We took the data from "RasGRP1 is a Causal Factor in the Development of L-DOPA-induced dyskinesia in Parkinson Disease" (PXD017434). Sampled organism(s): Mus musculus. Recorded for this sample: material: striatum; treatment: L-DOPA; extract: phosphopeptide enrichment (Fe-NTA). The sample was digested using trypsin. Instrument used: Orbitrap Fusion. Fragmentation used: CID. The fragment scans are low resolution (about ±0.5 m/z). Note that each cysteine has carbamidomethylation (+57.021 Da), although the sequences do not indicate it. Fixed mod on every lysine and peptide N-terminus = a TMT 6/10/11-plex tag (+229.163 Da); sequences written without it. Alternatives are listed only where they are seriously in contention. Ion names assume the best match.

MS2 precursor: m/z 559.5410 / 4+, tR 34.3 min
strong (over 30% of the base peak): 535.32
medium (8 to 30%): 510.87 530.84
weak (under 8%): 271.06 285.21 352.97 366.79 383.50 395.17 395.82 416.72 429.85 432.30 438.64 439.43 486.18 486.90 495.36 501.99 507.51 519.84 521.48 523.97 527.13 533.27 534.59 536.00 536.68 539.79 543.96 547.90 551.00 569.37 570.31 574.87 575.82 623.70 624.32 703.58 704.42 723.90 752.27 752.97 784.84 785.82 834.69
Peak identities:
b(3) +TTH	569.37
b(3)^2	285.21
b(4)^2 +Y	366.79
b(7)^2 +GSL	495.36
y(11)-98^2	703.58
prec-98^4	535.32
b(3) iso1	570.31
Top hit: TTHYGSLPQKS(+79.97)QHGR
Confidence: good
Competing matches: TTHYGS(+79.97)LPQKSQHGR - speculative
PTMs: phosphorylation on S11; Chemical formula: C88[13C]8H154N27[15N]2O30P; Theoretical neutral mass: 2234.1363 Da; Protein's organism: Mus musculus; Residues the ladder does not order: T1-H3, G5-L7, P8-R15